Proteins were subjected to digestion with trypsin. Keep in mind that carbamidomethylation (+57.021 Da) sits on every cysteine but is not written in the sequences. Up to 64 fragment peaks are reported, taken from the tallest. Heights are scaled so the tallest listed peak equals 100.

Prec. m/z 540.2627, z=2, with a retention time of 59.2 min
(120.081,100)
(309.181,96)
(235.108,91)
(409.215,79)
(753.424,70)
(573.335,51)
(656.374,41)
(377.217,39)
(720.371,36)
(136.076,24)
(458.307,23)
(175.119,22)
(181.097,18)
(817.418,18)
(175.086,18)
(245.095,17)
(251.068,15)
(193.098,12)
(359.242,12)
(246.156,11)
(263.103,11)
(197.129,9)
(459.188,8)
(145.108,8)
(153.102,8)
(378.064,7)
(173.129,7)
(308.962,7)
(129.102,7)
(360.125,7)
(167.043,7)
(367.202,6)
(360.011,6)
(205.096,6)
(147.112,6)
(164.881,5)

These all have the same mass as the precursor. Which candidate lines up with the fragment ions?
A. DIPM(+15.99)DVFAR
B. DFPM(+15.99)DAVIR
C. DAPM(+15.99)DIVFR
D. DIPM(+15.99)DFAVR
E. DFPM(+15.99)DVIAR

DFPM(+15.99)DVIAR, option E.

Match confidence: 99%
Peaks accounted for:
imm. F	120.081
y1	175.119
a2	235.108
int PM(+15.99)	245.095
y2	246.156
b2	263.103
y3	359.242
int PM(+15.99)D	360.125
y7-64(2+)	377.217
y7(2+)	409.215
y4	458.307
int PM(+15.99)DV	459.188
y5	573.335
y6-64	656.374
y6	720.371
y7-64	753.424
y7	817.418